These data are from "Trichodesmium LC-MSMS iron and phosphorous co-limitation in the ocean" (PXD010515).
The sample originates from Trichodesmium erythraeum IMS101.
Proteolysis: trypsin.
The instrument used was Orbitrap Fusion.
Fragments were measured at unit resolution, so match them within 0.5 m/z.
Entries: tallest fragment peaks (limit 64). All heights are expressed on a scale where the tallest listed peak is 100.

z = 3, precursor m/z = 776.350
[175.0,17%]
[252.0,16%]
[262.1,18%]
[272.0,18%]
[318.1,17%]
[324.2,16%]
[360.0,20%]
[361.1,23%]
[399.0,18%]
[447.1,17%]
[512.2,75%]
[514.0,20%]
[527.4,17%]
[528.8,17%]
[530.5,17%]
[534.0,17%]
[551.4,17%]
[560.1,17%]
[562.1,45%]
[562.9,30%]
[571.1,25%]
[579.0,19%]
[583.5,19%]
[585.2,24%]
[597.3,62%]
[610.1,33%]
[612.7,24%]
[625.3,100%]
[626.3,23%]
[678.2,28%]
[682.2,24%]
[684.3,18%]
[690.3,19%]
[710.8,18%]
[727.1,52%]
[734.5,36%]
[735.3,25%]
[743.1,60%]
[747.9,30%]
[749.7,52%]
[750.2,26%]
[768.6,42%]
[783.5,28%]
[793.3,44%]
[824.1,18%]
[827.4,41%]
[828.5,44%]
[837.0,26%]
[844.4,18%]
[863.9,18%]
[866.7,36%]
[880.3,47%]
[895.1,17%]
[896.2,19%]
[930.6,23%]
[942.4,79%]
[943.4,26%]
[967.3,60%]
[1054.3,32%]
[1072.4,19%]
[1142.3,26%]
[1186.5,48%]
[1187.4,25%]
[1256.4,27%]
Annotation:
262.1: y2
361.1: y3
678.2: y6
793.3: y7
880.3: y8
967.3: y9
1054.3: y10
571.1: y11++
1256.4: y12
399.0: b3
512.2: b4
625.3: b5
827.4: b7
942.4: b8
1186.5: b10
252.0: b2-H2O
597.3: a5
585.2: b10-NH3++ or b10-H2O++
684.3: a6 or y13-H2O++
626.3: b5 M+1
943.4: b8 M+1
1187.4: b10 M+1
Sequence: RIEIISDDEDSSSSDSTEVDK, probability 99%
Modified residues: none; Formula: C92H151N25O45; Calculated monoisotopic mass: 2326.0296 Da; Matched intensity: 44%; Bond coverage: 14 of 20; Taxon: Trichodesmium erythraeum; Stretches of unproven order: R1-E3, S6-D7, S16-E18, D20-K21